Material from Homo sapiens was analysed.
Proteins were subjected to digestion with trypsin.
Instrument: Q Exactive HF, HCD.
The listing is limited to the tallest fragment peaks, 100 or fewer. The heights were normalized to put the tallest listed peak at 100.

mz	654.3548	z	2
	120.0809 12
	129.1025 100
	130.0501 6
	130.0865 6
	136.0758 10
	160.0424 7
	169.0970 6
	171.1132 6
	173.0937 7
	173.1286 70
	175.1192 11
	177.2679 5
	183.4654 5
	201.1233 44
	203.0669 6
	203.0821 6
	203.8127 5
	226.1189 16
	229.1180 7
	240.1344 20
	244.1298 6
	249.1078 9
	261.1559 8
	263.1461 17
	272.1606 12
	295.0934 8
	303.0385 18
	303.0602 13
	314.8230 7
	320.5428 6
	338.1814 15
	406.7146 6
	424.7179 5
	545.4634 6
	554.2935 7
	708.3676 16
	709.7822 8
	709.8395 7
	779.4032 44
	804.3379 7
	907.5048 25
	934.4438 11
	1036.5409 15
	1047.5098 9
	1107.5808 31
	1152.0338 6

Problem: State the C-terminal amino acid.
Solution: Residue: arginine (R).

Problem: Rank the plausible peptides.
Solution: TVAEKALQEYR
Probability correct: 99%

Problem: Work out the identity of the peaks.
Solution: 175.1192 = y1 | 338.1814 = y2 | 708.3676 = y5 | 779.4032 = y6 | 907.5048 = y7 | 1036.5409 = y8 | 1107.5808 = y9 | 554.2935 = y9^2 | 201.1233 = b2 | 272.1606 = b3 | 173.1286 = a2 | 171.1132 = int VA | 136.0758 = imm Y

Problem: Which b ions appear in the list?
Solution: b2 and b3.

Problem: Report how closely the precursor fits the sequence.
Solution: The calculated m/z comes out at 654.3513, for an error of +5.3 ppm.

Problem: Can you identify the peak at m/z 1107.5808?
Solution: The peak at m/z 1107.5808 comes from y9, that is, the last 9 residues (AEKALQEYR), charge 1+.

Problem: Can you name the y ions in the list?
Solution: y1, y2, y5, y6, y7, y8 and y9.